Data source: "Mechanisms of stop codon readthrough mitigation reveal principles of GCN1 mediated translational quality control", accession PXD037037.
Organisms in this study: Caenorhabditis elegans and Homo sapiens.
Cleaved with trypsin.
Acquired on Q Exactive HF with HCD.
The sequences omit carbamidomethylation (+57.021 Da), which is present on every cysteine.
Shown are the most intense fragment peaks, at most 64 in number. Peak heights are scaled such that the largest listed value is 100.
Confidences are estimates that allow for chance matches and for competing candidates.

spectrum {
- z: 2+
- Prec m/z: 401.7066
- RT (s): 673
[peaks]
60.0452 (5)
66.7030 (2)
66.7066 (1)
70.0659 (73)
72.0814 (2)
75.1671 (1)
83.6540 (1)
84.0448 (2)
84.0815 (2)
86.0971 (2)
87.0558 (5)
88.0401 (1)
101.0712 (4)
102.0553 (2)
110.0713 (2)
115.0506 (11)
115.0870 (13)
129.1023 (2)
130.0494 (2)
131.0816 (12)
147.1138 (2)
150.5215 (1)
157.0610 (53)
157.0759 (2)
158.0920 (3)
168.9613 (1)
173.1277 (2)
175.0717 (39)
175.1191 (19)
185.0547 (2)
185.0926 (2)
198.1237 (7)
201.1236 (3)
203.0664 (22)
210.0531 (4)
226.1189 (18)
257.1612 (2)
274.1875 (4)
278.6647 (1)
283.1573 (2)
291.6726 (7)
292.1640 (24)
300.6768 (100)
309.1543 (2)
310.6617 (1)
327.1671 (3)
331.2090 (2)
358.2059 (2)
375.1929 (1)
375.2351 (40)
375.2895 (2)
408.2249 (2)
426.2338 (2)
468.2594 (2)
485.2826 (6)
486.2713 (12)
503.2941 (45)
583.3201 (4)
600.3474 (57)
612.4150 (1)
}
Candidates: {"SDPQTVR": "near certain, 99%"}
PTMs: none; Chemical formula: C32H55N11O13; Theoretical neutral mass: 801.3981 Da; Precursor mass error: +0.7 ppm; Cleavages seen: 5 of 6; Protein match: Ras-like GTP-binding protein rhoA (rho-1, Q22038); Position in protein: 123-129; Species: Caenorhabditis elegans; Measured neutral mass: 801.399 Da
Explained peaks: 175.1191 (y1), 274.1875 (y2), 375.2351 (y3), 503.2941 (y4), 600.3474 (y5), 300.6768 (y5++), 203.0664 (b2), 158.0920 (y1-NH3), 257.1612 (y2-NH3), 358.2059 (y3-NH3), 485.2826 (y4-H2O), 486.2713 (y4-NH3), 583.3201 (y5-NH3), 291.6726 (y5-H2O++), 292.1640 (y5-NH3++), 185.0547 (b2-H2O), 60.0452 (a1), 175.0717 (a2), 173.1277 (internal TV-CO), 198.1237 (internal PQ-CO), 201.1236 (internal TV), 226.1189 (internal PQ), 309.1543 (internal PQT-H2O), 327.1671 (internal PQT), 426.2338 (internal PQTV), 70.0659 (P immonium), 72.0814 (V immonium), 84.0448 (Q-NH3 immonium), 88.0401 (D immonium), 101.0712 (Q immonium)